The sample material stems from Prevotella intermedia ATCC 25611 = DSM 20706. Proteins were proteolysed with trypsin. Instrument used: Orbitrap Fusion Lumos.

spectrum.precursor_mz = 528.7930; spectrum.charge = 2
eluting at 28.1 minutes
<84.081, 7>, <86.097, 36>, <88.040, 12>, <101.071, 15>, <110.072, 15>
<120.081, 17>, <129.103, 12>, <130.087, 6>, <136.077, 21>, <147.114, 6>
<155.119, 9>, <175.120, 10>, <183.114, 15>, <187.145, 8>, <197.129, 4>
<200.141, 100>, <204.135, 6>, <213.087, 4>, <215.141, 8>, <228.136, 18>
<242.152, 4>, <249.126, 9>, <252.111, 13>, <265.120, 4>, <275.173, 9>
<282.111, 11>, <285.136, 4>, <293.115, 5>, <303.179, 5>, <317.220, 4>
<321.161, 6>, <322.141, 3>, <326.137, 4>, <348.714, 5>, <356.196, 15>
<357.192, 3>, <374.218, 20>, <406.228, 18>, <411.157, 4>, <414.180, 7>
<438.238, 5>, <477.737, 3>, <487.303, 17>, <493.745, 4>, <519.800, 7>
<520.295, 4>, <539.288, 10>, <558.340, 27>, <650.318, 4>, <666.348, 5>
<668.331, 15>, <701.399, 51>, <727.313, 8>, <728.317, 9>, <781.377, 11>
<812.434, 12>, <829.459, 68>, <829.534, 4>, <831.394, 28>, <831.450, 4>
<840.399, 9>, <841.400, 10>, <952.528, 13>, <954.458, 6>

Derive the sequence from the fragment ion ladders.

The precursor is at m/z 528.7930, its charge is 2+, and its neutral mass is 1055.571 Da.

Here is the y series, read from the C-terminus and starting from water plus a proton (19.018):
y1 175.120: +156.102 = R
y2 303.179: +128.059 = Q
y3 374.218: +71.039 = A
y4 487.303: +113.085 = L/I
y5 558.340: +71.037 = A
y6 701.399: +143.059 = E(+14.02)
y7 829.459: +128.060 = Q
What remains between the final y ion and the whole peptide (MH+)? 227.12 = a gap, perhaps A + R, or L/I + N, or Q + V

Reading from the N-terminal end, the b series starts at a proton (1.007):
b2 228.136: +227.129 = a gap, perhaps A + R, or L/I + N, or Q + V
b3 356.196: +128.060 = Q

Together the steps give <gap 227.129>QE[+14.0157]ALAQR, with each open stretch written as its mass. Any L could be I.

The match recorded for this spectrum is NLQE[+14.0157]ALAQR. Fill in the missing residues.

227.129 = NL (calculated 227.127)
Whole peptide: calculated 1055.572 Da, measured 1055.571.

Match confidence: fairly high
Peak assignments:
- imm. L/I, 86.097
- imm. Q, 101.071
- y1, 175.120
- a2, 200.141
- b2, 228.136
- int. LQ, 242.152
- y2, 303.179
- b3, 356.196
- y3-NH3, 357.192
- y3, 374.218
- y7-H2O++, 406.228
- y4, 487.303
- y5, 558.340
- b6-NH3, 666.348
- y6, 701.399
- y7-NH3, 812.434
- y7, 829.459